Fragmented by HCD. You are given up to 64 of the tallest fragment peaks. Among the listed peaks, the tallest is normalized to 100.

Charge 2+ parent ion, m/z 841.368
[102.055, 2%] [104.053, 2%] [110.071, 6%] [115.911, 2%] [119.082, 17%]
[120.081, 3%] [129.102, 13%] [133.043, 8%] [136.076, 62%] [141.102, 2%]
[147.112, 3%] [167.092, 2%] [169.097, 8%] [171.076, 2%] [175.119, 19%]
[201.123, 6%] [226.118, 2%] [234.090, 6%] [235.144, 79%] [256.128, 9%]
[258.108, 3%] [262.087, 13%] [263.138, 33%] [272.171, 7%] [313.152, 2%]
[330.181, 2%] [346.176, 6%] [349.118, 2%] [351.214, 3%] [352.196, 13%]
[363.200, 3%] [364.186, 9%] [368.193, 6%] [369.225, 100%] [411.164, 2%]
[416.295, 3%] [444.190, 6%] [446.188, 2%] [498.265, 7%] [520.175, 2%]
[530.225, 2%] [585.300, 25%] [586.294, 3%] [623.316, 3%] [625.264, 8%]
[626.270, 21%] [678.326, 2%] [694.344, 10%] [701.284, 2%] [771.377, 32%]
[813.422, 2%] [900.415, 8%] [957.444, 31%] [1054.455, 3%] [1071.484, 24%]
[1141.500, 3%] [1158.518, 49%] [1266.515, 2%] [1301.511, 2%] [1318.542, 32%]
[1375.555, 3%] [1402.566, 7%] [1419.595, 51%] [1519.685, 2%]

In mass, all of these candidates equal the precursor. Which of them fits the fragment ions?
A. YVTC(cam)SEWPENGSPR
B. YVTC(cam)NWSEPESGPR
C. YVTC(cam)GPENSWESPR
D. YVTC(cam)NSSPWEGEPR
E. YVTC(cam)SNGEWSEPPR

Answer: E (YVTC(cam)SNGEWSEPPR). The b and y ion matches total 9 for A, 9 for B, 7 for C, 8 for D and 14 for E.

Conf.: 99%
Peak labels:
y1 175.119
y2 272.171
y3 369.225
y4 498.265
y5 585.300
y6 771.377
y7 900.415
y8 957.444
y9 1071.484
y10 1158.518
y11 1318.542
y12 1419.595
b2 263.138
b3 364.186
y3-H2O 351.214
y3-NH3 352.196
y9-NH3 1054.455
y10-NH3 1141.500
y11-NH3 1301.511
y12-NH3 1402.566
b3-H2O 346.176
a2 235.144
internal VT 201.123
internal TC(cam)-CO 234.090
internal TC(cam) 262.087
internal TC(cam)S 349.118
immonium E 102.055
immonium C(cam) 133.043
immonium Y 136.076